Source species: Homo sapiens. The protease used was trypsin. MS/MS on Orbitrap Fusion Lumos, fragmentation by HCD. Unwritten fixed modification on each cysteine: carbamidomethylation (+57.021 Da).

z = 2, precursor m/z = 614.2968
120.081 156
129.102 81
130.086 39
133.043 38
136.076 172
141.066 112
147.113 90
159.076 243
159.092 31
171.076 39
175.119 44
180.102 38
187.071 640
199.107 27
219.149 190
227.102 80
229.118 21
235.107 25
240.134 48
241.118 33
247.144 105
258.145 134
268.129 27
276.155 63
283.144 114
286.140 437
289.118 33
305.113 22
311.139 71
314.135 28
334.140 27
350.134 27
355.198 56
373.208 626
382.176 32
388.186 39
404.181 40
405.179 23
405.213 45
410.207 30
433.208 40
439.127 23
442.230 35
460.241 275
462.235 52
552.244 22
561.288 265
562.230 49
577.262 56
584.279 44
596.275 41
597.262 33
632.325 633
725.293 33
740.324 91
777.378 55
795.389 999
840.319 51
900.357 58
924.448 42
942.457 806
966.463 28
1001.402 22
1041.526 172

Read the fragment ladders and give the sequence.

The precursor sits at m/z 614.2968 with charge 2+, so the neutral mass is 1226.579 Da.

Start at 19.018 (water plus a proton) and follow the y series from the C-terminus:
y1 147.113: +128.095 = K
y2 276.155: +129.042 = E
y3 373.208: +97.053 = P
y4 460.241: +87.033 = S
y5 561.288: +101.047 = T
y6 632.325: +71.037 = A
y7 795.389: +163.064 = Y
y8 942.457: +147.068 = F
y9 1041.526: +99.069 = V
Beyond the last y ion, up to the whole peptide (MH+): 186.06 = perhaps W, or A + D, or E + G (order unknown)

Start at 1.007 (a proton) and follow the b series from the N-terminus:
b? 187.071: +186.064 = perhaps W, or A + D, or E + G (order unknown)
b? 286.140: +99.069 = V
b? 433.208: +147.068 = F
b? 596.275: +163.067 = Y

Putting the steps together: [gap 186.064]VFYATSPEK. This is not a full sequence.

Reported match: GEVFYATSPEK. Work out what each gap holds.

GE weighs 186.064, for the gap of 186.064.
Its calculated mass is 1226.582 Da, and the precursor gives 1226.579.

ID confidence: confident
Identified fragments:
120.081  F immonium
129.102  y1-H2O+
130.086  y1-NH3+
136.076  Y immonium
147.113  y1+
159.076  a2+
187.071  b2+
199.107  int(PE-CO)
219.149  int(VF-CO)
227.102  int(PE)
229.118  int(EV)
235.107  int(YA)
247.144  int(VF)
258.145  a3+
268.129  b3-H2O+
276.155  y2+
283.144  int(FY-CO)
286.140  b3+
311.139  int(FY)
314.135  int(SPE)
355.198  y3-H2O+
373.208  y3+
382.176  int(FYA)
405.213  a4+
410.207  int(VFY)
433.208  b4+
442.230  y4-H2O+
460.241  y4+
561.288  y5+
596.275  b5+
632.325  y6+
777.378  y7-H2O+
795.389  y7+
924.448  y8-H2O+
942.457  y8+
1041.526  y9+